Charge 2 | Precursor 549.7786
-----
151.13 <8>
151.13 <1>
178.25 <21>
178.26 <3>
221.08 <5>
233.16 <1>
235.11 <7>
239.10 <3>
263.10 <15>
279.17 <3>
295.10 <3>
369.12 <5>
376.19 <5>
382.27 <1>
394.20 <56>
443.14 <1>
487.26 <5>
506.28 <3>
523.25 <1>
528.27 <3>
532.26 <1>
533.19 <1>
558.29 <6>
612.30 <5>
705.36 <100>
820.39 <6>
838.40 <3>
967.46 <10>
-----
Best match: FLPEAFDFI - 99%
Mods: none
Explained intensity: 79%
Order not shown by the fragments: F1-L2, P3-E4
Ions assigned:
* 233.16 = a2
* 235.11 = internal FD-CO
* 263.10 = internal FD
* 279.17 = y2
* 376.19 = y3-H2O
* 394.20 = y3
* 487.26 = b4
* 523.25 = y4-H2O
* 558.29 = b5
* 612.30 = y5
* 705.36 = b6
* 820.39 = b7
* 838.40 = y7
* 967.46 = b8

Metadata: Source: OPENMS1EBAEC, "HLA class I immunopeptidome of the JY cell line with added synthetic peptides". The sample was sourced from Homo sapiens. Recorded for this sample: strain: JY cell line. These are peptides measured without any protease digest. The data were collected using CID fragmentation.